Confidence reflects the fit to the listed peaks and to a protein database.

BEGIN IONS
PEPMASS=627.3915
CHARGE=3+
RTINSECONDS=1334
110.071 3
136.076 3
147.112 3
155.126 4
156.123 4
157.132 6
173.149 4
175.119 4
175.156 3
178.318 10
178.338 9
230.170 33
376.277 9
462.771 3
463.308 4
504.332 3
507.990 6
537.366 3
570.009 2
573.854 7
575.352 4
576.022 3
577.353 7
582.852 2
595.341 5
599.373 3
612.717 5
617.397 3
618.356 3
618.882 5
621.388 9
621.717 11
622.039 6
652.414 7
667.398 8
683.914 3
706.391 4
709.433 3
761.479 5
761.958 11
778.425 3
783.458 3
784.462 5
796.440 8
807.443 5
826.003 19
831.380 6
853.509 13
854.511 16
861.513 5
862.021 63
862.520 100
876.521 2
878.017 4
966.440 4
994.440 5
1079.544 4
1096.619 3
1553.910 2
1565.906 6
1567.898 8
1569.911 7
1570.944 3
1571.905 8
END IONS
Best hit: [+229.1629]-EK[+229.1629]K[+229.1629]TENSK[+229.1629] [90%]
Elemental formula: C71[13C]16H150N16[15N]4O24
Calculated mass: 1879.1550 Da
Mass error: -1.2 ppm
Share of listed intensity explained: 22%
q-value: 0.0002
Protein match: Nicotinamide phosphoribosyltransferase (NAMPT, P43490)
Position in protein: 41-48
Taxon: Homo sapiens
Precursor neutral mass: 1879.153 Da
Stretches of unproven order: none
Annotated peaks:
whole tag 230.170
y1 376.277
y2 463.308
y7^3 507.990
b3^2 537.366
y6-H2O^2 573.854
y3 577.353
y6^2 582.852
prec-H2O^3 621.388
prec-NH3^3 621.717
b5^2 652.414
y4 706.391
b6^2 709.433
y7^2 761.479
y5 807.443

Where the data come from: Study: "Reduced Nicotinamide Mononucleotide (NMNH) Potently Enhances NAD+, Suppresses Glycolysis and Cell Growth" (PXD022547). In terms of species, the sample is from Homo sapiens. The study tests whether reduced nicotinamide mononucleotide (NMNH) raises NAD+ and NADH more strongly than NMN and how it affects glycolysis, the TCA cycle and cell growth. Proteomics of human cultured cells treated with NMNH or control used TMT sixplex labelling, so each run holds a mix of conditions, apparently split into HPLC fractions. The protease here was trypsin. Spectra were acquired by HCD fragmentation; the instrument was Orbitrap Fusion Lumos.